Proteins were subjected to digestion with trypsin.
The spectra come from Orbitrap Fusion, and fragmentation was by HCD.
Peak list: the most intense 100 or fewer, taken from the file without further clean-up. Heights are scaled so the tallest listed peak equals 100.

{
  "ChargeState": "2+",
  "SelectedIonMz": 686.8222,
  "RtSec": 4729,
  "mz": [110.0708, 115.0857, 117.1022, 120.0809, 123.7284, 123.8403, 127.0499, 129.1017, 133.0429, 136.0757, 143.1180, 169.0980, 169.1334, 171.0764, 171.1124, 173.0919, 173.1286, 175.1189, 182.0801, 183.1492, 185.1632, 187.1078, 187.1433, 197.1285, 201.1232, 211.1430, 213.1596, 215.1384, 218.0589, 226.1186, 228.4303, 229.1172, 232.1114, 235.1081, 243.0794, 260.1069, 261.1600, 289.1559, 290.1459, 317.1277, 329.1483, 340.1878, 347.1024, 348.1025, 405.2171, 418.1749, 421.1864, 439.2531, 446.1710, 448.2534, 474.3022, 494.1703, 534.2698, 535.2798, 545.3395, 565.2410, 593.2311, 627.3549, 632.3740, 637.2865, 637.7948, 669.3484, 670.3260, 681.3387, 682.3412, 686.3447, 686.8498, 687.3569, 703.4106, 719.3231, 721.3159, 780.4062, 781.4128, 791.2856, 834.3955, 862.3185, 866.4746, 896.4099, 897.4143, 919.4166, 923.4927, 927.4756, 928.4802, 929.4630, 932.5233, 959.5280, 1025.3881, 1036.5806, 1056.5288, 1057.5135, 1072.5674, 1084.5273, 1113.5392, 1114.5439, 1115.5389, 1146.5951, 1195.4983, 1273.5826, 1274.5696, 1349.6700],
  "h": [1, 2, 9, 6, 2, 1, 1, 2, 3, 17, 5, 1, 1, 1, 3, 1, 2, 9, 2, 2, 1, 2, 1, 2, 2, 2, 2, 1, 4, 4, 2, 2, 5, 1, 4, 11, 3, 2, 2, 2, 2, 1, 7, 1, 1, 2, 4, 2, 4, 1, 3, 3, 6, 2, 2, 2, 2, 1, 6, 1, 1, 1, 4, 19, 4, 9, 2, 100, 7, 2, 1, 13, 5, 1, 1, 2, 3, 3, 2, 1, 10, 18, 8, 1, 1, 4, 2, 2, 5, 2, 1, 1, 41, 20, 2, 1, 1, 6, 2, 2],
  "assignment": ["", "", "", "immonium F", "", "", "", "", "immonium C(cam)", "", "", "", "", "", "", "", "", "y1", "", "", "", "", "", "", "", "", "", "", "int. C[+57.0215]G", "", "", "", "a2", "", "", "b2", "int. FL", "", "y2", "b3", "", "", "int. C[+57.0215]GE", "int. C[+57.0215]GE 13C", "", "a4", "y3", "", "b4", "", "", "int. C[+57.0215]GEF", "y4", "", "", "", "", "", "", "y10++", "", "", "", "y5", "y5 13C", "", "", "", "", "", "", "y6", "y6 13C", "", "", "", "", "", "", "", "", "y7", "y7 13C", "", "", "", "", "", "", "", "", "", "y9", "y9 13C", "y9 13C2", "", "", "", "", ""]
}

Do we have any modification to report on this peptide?
Yes. Modification list: carbamidomethylation on C2.

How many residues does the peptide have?
Number of residues: 11.

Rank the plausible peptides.
VC[+57.0215]GEFVFLMDR
Conf.: high, 99%
Alternatives: none
Looks chimeric with: IDSDMNDAYLGYASAVISR (3+), giving b2 229.1172, y4 474.3022, y5 545.3395, y6 632.3740, y7 703.4106, b7 791.2856, b8 862.3185, y8 866.4746, y9 923.4927, b9 1025.3881, y10 1036.5806, b11 1195.4983